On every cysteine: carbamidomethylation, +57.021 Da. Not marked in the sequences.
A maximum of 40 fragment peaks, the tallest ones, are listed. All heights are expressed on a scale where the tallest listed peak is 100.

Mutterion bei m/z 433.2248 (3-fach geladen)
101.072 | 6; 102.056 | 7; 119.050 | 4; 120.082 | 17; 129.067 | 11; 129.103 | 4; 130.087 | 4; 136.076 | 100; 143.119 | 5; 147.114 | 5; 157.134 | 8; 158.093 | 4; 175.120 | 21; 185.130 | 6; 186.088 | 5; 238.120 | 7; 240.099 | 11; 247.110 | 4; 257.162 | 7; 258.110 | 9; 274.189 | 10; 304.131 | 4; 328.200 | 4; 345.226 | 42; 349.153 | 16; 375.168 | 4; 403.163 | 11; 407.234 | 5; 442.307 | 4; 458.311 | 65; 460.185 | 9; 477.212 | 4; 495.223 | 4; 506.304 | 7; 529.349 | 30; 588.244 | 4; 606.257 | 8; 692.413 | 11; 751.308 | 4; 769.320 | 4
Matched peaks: {"175.12": "y1 +R", "274.19": "y2 +V", "345.23": "y3 +A", "458.31": "y4 +L", "529.35": "y5 +A", "692.41": "y6 +Y", "258.11": "b2 +EQ", "606.26": "b5 +YGQ", "769.32": "b6 +Y", "158.09": "y1-NH3", "257.16": "y2-NH3", "328.20": "y3-NH3", "240.10": "b2-H2O", "403.16": "b3-H2O", "460.19": "b4-H2O", "588.24": "b5-H2O", "751.31": "b6-H2O", "102.06": "a1", "157.13": "AL-CO internal", "185.13": "AL internal", "186.09": "GQ internal", "349.15": "QYG internal", "477.21": "QYGQ internal", "101.07": "Q immonium", "136.08": "Y immonium"}
Assignment: EQYGQYALAVR (99%)
Modifications: none; Error: +4.9 ppm; Explained intensity: 82%; Cleavages seen: 7 of 10

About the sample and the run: Sample: Homo sapiens. Digestion of the proteins employed trypsin. The method of fragmentation was HCD.